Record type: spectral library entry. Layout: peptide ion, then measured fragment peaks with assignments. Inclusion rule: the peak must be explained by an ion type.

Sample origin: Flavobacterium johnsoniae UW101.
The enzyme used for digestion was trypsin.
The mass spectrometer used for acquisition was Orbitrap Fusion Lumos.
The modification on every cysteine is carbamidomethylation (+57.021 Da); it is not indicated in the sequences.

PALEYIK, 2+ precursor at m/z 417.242
129.102 51 y1-H2O+
130.086 57 y1-NH3+
136.075 23 Y immonium
141.102 99 a2+
147.113 100 y1+
169.097 84 b2+
243.134 35 internal LE
260.197 55 y2+
282.182 26 b3+
293.112 29 internal EY
314.171 66 internal ALE
406.196 40 internal LEY
411.225 52 b4+
423.260 38 y3+
665.386 61 y5+
736.422 67 y6+
ID confidence: very strong